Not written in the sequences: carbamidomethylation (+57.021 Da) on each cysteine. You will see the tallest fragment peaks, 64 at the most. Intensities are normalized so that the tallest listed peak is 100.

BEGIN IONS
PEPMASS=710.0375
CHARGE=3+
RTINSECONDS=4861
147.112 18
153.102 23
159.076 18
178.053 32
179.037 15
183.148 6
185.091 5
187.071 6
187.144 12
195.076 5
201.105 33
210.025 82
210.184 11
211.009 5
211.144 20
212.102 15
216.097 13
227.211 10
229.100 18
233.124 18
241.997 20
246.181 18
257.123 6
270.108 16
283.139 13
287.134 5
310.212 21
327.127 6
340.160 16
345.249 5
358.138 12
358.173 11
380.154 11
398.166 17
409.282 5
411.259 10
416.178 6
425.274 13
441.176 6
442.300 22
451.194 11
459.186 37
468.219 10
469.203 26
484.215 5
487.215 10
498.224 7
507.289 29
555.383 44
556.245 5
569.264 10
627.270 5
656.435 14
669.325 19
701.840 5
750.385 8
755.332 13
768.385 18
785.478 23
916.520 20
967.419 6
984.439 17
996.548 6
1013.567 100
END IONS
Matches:
1. GTEGAAGTGAQTLPMETPLVVK (confident, 99%)
Molecular formula: C91H154N24O32S; Backbone bonds with an ion: 11 of 21; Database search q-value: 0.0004; Source protein: Serpin A12 (SERPINA12, Q8IW75); Protein's organism: Homo sapiens; Measured neutral mass: 2127.091 Da; Order taken from the database: G1-T2, E3-A5, G7-L13, P18-L19
Annotation: 147.112 = y1+, 159.076 = b2+, 216.097 = internal-GTG, 246.181 = y2+, 257.123 = internal-GAQ, 270.108 = b3-H2O+, 287.134 = internal-AGTG, 310.212 = internal-PLV, 327.127 = b4-H2O+, 345.249 = y3+, 358.173 = internal-TGAQ, 398.166 = b5-H2O+, 409.282 = internal-PLVV, 411.259 = internal-TPLV, 416.178 = b5+, 469.203 = b6-H2O+, 487.215 = b6+, 507.289 = y9++, 555.383 = y5+, 556.245 = internal-PMETP, 627.270 = b8-H2O+, 656.435 = y6+, 669.325 = internal-PMETPL, 755.332 = b10-H2O+, 785.478 = y7+, 916.520 = y8+, 984.439 = b12-H2O+, 996.548 = y9-NH3+, 1013.567 = y9+

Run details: Species of origin: Homo sapiens. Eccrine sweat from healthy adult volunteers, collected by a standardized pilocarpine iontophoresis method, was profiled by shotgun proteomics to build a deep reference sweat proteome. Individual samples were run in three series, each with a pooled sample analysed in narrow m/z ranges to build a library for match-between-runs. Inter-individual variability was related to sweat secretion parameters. Conditions of this sample: run type: pooled QC. The peptides result from digestion with trypsin. For these measurements the instrument was Q Exactive Plus and fragmentation was done by HCD.